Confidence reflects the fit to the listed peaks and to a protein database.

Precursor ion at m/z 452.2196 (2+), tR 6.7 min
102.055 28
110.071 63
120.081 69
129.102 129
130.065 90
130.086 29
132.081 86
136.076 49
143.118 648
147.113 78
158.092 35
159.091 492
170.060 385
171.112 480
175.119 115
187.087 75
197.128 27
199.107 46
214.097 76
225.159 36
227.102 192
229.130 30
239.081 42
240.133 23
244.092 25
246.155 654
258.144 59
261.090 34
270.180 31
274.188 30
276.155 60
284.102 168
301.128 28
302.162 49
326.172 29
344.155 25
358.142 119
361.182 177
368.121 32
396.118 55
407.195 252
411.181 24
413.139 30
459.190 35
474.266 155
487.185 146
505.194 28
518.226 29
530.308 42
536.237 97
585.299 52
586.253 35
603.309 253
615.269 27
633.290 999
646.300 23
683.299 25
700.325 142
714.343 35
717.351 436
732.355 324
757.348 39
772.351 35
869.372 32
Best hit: WNELDAR (very high)
Chemical formula: C39H58N12O13
Calculated mass: 902.4246 Da
Mass error: +0.0 ppm
Explained intensity: 35%
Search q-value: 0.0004
Neutral mass: 902.425 Da
Marked peaks: 102.055 -> immonium E, 158.092 -> y1-NH3+, 159.091 -> immonium W, 175.119 -> y1+, 229.130 -> y2-NH3+, 246.155 -> y2+, 284.102 -> b2-NH3+, 301.128 -> b2+, 302.162 -> y5++, 344.155 -> y3-NH3+, 361.182 -> y3+, 474.266 -> y4+, 585.299 -> y5-H2O+, 603.309 -> y5+, 700.325 -> y6-NH3+, 717.351 -> y6+

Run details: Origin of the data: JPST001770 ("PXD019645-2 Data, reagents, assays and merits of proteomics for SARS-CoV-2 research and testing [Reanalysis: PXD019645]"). For digestion, trypsin was used. Instrument for these spectra: Orbitrap Fusion Lumos.